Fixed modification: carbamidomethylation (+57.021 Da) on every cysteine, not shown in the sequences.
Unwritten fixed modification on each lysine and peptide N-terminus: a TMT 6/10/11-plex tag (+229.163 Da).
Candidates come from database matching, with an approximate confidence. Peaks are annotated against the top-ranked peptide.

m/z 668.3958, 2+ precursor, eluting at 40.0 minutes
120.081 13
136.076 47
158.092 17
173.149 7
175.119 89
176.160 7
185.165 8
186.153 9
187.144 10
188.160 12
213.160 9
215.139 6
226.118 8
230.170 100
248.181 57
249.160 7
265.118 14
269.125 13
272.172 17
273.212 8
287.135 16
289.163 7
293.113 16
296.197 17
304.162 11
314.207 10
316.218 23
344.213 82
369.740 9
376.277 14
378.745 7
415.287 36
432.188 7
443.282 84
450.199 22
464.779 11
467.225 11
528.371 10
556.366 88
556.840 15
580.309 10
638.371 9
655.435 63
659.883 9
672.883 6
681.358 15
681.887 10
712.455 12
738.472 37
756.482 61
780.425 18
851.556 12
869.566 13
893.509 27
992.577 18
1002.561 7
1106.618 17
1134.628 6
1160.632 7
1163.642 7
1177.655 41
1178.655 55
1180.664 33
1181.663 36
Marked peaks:
136.076 → imm(Y)
158.092 → y1-NH3
175.119 → y1
185.165 → int VL-CO
187.144 → int TL-CO
213.160 → int VL
215.139 → int TL
230.170 → tag ion
265.118 → int YE-CO
287.135 → y2-NH3
293.113 → int YE
296.197 → int LVT-H2O
304.162 → y2
314.207 → int LVT
316.218 → a1
344.213 → b1
415.287 → a2
443.282 → b2
450.199 → y3-NH3
467.225 → y3
528.371 → a3
556.366 → b3
580.309 → y4
655.435 → b4
659.883 → precursor-NH3++
681.358 → y5
738.472 → b5-H2O
756.482 → b5
780.425 → y6
851.556 → b6-H2O
869.566 → b6
893.509 → y7
992.577 → y8
Ranked matches:
1. NVLVTLYER, 0.99
Molecular formula: C58[13C]4H103N14[15N]O17
Calculated monoisotopic mass: 1334.7761 Da
Precursor error: +0.7 ppm
Backbone bonds with an ion: 8 of 8
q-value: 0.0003
Protein match: SPARC (Sparc, P16975)
Protein positions: 171-179
Neutral mass: 1334.777 Da
Residues the ladder does not order: none

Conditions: The sample was taken from Rattus norvegicus. Recorded for this sample: material: whole brain. The digest was prepared with trypsin. Note that the data were acquired on Orbitrap Fusion with HCD fragmentation.